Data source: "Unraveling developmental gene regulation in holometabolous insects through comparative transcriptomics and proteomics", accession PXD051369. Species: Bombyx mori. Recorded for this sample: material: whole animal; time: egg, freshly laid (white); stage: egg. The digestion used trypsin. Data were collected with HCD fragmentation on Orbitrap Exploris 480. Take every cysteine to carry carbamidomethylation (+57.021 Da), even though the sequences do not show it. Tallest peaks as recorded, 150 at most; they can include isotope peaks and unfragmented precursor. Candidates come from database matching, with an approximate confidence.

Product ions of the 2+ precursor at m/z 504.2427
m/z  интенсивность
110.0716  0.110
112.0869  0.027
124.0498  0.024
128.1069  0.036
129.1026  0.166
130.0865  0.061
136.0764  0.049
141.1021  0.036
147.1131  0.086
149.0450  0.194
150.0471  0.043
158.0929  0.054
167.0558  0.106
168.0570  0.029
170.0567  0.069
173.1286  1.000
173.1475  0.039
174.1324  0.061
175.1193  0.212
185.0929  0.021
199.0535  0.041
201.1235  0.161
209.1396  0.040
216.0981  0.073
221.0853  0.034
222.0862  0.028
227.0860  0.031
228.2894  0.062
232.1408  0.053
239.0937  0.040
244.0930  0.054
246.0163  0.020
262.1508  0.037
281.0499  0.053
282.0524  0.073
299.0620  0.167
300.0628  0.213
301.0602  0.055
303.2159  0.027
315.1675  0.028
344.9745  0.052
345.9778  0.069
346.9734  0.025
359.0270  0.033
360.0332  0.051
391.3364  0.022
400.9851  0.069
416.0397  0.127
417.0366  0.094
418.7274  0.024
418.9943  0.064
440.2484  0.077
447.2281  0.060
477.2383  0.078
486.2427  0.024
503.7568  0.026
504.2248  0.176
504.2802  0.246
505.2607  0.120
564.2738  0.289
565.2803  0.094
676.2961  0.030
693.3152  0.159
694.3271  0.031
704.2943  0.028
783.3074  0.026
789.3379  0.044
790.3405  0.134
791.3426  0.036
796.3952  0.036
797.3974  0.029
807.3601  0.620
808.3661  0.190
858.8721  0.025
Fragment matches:
173.1286 a(2)
807.3601 y(7)
564.2738 y(5)
175.1193 y(1)
808.3661 y(7) iso1
201.1235 b(2)
693.3152 y(6)
790.3405 y(7)-NH3
565.2803 y(5) iso1
477.2383 y(4)
216.0981 internal TN
174.1324 a(2) iso1
244.0930 internal NE
158.0929 y(1)-NH3
262.1508 y(2)
791.3426 y(7)-NH3 iso1
676.2961 y(6)-NH3
315.1675 b(3)
112.0869 imm. R-NH3
Match: SINESTNSR (prob. 99%)
Modified residues: none
Molecular formula: C38H66N14O18
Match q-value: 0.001
From protein: GOLD domain-containing protein (101737070, A0A8R1WLI1)